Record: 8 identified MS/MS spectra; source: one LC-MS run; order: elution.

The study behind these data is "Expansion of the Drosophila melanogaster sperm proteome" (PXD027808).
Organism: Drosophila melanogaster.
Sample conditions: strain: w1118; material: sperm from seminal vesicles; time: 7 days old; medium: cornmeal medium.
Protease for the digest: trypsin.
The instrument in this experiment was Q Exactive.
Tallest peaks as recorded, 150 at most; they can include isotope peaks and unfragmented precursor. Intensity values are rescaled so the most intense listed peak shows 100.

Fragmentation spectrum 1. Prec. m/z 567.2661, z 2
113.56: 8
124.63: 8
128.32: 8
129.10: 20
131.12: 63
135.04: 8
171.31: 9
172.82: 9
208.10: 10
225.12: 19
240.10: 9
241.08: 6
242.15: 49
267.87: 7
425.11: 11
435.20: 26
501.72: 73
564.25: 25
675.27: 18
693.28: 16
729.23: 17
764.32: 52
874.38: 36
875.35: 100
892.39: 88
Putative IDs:
1) LQQAEEC[Carbamidomethyl]QK 0.99
Labelled peaks: y7-NH3 (875.35) | y7 (892.39) | y8-H2O++ (501.72) | y6 (764.32) | b2 (242.15) | y7-H2O (874.38) | y3 (435.20) | y4 (564.25) | y1-H2O (129.10) | b2-NH3 (225.12) | y5-H2O (675.27) | y5 (693.28)

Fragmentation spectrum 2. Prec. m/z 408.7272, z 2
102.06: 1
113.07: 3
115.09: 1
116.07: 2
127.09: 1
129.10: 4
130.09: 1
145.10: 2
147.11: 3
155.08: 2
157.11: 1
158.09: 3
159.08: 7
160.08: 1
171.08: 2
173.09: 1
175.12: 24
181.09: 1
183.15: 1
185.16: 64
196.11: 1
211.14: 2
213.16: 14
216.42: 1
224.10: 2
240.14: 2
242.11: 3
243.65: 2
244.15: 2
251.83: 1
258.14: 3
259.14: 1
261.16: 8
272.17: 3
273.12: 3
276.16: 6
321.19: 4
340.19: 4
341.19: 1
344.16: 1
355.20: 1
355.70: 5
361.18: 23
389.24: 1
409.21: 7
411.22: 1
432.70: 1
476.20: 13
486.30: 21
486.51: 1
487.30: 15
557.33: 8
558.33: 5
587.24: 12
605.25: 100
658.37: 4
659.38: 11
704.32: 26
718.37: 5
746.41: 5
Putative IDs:
1) ASTAPLEK 0.90
Labelled peaks: y4 (486.30) | y5 (557.33) | b2 (159.08) | y2 (276.16) | y5 13C (558.33) | y1-H2O (129.10) | y6 (658.37) | y1 (147.11) | b3-H2O (242.11) | y2-H2O (258.14) | y4++ (243.65) | imm(E) (102.06) | y3 (389.24) | y1-NH3 (130.09) | b2 13C (160.08)

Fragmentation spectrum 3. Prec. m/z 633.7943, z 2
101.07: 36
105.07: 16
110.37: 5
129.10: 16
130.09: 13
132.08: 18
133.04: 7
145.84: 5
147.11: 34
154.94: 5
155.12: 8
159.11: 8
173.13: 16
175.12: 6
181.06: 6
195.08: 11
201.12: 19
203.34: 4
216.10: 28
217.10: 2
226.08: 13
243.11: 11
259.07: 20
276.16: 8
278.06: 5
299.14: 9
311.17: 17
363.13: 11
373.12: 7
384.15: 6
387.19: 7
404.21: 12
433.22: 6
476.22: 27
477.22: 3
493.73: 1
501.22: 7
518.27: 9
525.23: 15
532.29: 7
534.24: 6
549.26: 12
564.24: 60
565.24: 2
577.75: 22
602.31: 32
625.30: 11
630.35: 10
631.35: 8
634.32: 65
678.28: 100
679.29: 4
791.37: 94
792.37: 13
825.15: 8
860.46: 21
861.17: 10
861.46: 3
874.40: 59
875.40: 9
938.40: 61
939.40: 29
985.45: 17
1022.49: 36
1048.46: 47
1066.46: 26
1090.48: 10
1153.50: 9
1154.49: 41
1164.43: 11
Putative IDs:
1) ISQM[Oxidation]LNC[Carbamidomethyl]QEK 0.99
Labelled peaks: y5 (678.28) | y6 (791.37) | y7 (938.40) | y4 (564.24) | y8-H2O (1048.46) | y1 (147.11) | y7 13C (939.40) | internal SQ (216.10) | b4 (476.22) | y8 (1066.46) | b2 (201.12) | b3-H2O (311.17) | y1-H2O (129.10) | a2 (173.13) | y1-NH3 (130.09) | y3 (404.21) | internal SQM[Oxidation] (363.13) | y9 (1153.50) | y2 (276.16) | y3-NH3 (387.19) | imm(C(cam)) (133.04) | y5 13C (679.29) | b4 13C (477.22) | internal SQ 13C (217.10) | y4 13C (565.24)

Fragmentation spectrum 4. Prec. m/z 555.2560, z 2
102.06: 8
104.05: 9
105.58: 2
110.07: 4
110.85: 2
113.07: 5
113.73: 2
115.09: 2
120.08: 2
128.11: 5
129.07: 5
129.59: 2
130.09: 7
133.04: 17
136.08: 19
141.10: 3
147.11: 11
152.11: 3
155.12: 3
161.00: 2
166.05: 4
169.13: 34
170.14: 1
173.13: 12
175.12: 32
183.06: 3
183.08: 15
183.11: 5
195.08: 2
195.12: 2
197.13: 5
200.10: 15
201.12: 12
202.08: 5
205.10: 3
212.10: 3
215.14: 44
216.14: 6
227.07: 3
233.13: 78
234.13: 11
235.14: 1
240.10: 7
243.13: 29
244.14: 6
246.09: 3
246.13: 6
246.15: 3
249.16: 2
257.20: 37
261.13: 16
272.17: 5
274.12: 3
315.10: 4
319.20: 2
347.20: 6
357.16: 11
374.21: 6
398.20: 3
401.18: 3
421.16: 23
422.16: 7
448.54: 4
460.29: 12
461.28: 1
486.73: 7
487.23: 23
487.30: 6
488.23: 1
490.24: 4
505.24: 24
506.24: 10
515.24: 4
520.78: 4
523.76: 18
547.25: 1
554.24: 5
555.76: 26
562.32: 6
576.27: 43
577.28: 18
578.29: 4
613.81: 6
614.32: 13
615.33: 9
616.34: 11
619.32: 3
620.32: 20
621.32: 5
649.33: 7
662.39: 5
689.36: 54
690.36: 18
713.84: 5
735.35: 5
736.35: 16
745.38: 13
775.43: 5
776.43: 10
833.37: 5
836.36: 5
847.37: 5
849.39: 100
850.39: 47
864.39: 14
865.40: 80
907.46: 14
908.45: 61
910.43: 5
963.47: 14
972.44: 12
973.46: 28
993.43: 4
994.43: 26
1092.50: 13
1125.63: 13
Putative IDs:
1) M[Oxidation]LC[Carbamidomethyl]LANSER 0.99
Labelled peaks: y7 (849.39) | a2 (233.13) | y6 (689.36) | y7 13C (850.39) | y5 (576.27) | y1 (175.12) | y4 (505.24) | y4-H2O (487.23) | b3 (421.16) | y5 13C (577.28) | y6 13C (690.36) | imm(C(cam)) (133.04) | b2 (261.13) | a2 13C (234.13) | b3-CH4SO (357.16) | y4 13C (506.24) | imm(M) (104.05) | imm(E) (102.06) | b3 13C (422.16) | b2-CH4SO (197.13) | y4-H2O 13C (488.23)
Likely interfering peptide: LEEDC[Carbamidomethyl]ITAR [z=2] - b2 (243.13) | y2 (246.15) | y3 (347.20) | y4 (460.29) | y5 (620.32) | y6 (735.35) | y7 (864.39) | y8 (993.43)

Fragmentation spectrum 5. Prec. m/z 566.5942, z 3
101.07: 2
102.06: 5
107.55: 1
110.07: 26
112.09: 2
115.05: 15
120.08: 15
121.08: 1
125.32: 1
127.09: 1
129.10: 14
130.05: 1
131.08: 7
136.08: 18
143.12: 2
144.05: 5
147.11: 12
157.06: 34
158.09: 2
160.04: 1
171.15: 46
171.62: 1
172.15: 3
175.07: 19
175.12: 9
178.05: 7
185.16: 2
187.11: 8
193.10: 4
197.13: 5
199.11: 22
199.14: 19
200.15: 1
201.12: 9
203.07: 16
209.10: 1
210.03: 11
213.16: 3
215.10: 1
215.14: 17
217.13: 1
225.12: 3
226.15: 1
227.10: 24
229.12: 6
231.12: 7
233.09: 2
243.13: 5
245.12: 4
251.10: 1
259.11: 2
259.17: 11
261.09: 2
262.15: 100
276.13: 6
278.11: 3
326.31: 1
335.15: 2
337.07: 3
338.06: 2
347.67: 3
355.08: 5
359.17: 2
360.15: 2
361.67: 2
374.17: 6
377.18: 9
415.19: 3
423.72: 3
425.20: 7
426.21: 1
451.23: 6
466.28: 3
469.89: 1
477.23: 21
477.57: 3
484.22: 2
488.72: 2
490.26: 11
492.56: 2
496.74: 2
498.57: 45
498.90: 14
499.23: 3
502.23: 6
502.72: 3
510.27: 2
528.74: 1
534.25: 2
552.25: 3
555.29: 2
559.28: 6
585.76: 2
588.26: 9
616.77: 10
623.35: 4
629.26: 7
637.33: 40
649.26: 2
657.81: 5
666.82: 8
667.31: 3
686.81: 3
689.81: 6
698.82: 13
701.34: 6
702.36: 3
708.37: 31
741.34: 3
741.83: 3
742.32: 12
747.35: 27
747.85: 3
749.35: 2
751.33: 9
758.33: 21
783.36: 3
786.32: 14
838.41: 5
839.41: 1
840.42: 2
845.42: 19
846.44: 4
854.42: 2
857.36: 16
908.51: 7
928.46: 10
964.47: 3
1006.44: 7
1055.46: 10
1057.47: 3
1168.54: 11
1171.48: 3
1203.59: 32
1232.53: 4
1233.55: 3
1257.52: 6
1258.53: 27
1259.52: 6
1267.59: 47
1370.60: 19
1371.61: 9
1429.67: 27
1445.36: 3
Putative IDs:
1) VVELSDGC[Carbamidomethyl]HLYYDK 0.90
Labelled peaks: a2 (171.15) | imm(H) (110.07) | b2 (199.14) | y11 (1370.60) | imm(Y) (136.08) | y1-H2O (129.10) | y1 (147.11) | y8 (1055.46) | y11 13C (1371.61) | y4 (588.26) | y3 (425.20) | y10++ (629.26) | y10 (1257.52) | y5 (701.34) | y6 (838.41) | imm(E) (102.06) | a2 13C (172.15) | y3 13C (426.21) | b2 13C (200.15) | y6 13C (839.41)
Likely interfering peptide: SDPEFQM[Oxidation]HAFIDSR [z=3] - y1 (175.12) | b2 (203.07) | y2 (262.15) | y3 (377.18) | y4 (490.26) | y5 (637.33) | y6 (708.37) | y7 (845.42) | y10 (1267.59)

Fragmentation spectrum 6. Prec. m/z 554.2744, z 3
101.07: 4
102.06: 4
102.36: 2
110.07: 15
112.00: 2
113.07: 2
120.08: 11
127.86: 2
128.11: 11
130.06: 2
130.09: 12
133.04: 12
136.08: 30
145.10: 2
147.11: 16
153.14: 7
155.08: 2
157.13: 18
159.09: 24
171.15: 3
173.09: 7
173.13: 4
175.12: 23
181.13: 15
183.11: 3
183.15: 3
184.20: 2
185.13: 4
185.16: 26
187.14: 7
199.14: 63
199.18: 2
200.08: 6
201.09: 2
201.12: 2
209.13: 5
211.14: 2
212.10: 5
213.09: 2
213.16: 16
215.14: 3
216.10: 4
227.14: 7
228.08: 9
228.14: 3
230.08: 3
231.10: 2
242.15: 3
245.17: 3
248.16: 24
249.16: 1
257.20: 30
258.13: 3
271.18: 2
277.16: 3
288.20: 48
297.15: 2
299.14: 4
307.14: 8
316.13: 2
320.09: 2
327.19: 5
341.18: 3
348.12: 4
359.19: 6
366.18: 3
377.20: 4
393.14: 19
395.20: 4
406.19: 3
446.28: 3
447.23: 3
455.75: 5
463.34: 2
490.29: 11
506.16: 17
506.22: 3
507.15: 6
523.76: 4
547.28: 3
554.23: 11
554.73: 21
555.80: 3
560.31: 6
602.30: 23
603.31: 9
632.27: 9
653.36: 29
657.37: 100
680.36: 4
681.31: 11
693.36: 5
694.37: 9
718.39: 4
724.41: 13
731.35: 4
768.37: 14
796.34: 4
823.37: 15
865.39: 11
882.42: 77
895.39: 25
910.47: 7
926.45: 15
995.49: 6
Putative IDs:
1) M[Oxidation]EAQGVC[Carbamidomethyl]VIPNASIR 0.90
Labelled peaks: y6 (657.37) | y2 (288.20) | y1 (175.12) | imm(C(cam)) (133.04) | b6 (632.27) | y5 (560.31) | b3 (348.12) | imm(E) (102.06) | imm(Q) (101.07) | y4 (446.28) | b2-CH4SO (213.09) | y2-NH3 (271.18)

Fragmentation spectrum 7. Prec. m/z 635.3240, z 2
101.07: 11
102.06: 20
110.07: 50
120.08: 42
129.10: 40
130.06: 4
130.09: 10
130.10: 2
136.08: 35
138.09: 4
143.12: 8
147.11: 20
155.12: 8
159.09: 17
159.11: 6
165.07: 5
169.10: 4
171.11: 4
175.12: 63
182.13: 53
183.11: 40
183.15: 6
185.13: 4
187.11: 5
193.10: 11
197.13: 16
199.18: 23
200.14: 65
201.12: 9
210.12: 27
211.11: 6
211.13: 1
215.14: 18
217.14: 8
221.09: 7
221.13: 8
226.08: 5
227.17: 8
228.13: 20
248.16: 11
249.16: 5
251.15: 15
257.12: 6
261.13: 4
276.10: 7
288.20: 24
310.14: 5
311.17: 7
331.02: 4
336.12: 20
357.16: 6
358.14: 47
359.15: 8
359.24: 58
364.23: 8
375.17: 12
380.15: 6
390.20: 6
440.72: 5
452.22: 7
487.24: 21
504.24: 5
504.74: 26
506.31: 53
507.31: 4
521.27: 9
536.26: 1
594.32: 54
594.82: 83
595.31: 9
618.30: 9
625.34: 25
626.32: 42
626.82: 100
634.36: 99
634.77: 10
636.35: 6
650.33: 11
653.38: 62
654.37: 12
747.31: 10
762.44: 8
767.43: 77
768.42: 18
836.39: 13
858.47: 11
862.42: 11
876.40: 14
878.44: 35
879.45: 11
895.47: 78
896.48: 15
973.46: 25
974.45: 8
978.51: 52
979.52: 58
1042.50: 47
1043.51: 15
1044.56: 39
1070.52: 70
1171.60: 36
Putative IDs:
1) QVM[Oxidation]QNFFALR 0.99
Labelled peaks: y7 (895.47) | y6 (767.43) | a2 (200.14) | y1 (175.12) | y5 (653.38) | y3 (359.24) | y4 (506.31) | y8-CH4SO (978.51) | b3-NH3 (358.14) | precursor-H2O++ (626.32) | imm(F) (120.08) | y7-NH3 (878.44) | b2-H2O (210.12) | y2 (288.20) | b2 (228.13) | y7 13C (896.48) | y5 13C (654.37) | b3 (375.17) | y7-NH3 13C (879.45) | a1 (101.07) | b6-NH3 (747.31) | b3-NH3 13C (359.15) | internal M[Oxidation]Q (276.10) | b3-CH4SO (311.17) | b3-H2O (357.16) | b2-NH3 (211.11) | internal AL (185.13) | y4 13C (507.31) | b2-H2O 13C (211.13)

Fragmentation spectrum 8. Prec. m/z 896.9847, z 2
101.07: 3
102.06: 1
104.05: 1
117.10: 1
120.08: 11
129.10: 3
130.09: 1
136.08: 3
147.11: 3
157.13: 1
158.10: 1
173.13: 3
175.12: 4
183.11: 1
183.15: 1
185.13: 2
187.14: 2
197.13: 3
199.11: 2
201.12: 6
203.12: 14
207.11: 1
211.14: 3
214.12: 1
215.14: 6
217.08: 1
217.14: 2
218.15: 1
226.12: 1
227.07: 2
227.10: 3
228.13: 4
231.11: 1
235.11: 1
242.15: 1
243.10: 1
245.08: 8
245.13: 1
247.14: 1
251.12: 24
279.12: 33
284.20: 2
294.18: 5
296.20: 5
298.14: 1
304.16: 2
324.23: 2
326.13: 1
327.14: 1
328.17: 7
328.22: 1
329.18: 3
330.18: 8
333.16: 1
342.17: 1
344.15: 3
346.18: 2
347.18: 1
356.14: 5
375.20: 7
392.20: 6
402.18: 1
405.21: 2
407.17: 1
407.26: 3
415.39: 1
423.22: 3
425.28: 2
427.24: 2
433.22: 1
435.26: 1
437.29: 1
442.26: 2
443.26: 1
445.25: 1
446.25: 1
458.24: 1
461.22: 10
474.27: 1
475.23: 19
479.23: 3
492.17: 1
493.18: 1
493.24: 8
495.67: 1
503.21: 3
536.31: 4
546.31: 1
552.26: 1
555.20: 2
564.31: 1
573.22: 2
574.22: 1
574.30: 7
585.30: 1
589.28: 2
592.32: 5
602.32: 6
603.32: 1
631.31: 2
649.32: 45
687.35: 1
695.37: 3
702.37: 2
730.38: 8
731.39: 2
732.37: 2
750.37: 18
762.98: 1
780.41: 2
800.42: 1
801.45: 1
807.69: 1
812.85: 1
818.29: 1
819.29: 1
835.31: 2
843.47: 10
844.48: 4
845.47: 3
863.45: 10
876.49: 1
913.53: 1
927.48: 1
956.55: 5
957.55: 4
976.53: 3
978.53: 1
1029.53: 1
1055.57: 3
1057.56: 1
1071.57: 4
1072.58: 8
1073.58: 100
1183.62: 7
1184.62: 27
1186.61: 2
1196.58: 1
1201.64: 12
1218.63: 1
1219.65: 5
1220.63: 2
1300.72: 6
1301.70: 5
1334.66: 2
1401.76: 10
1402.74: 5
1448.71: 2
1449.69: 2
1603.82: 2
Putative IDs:
1) FMITVQPLLTPEEFK 0.99
Labelled peaks: y9 (1073.58) | y5 (649.32) | b2 (279.12) | y10-NH3 (1184.62) | a2 (251.12) | b4-H2O (475.23) | y6 (750.37) | y10 (1201.64) | imm(F) (120.08) | y12 (1401.76) | y7 (863.45) | b4 (493.24) | b5-H2O (574.30) | y10-H2O (1183.62) | internal MIT-H2O (328.17) | y11 (1300.72) | internal TV (201.12) | b3 (392.20) | internal IT (215.14) | b5 (592.32) | internal PEE (356.14) | y2 (294.18) | internal VQ (228.13) | internal TV-CO (173.13) | internal IT-H2O (197.13) | y9-H2O (1055.57) | internal TVQ (329.18) | y8 (976.53) | internal PL (211.14) | y1-H2O (129.10) | internal PE (227.10) | internal PEEF (503.21) | y1 (147.11) | y3 (423.22) | imm(Q) (101.07) | y5-H2O (631.31) | y3-H2O (405.21) | internal PLL (324.23) | internal IT-CO (187.14) | internal PLLT (425.28) | internal MIT (346.18) | internal MI-CO (217.14) | internal TP (199.11) | y6-H2O (732.37) | b6-H2O (702.37) | internal ITVQ (442.26) | internal TV-H2O (183.11) | y4 (552.26) | internal MI (245.13) | y1-NH3 (130.09) | imm(M) (104.05) | internal MIT 13C (347.18) | internal PL-CO (183.15) | internal LLT (328.22) | internal MITV (445.25) | imm(E) (102.06) | internal QP (226.12)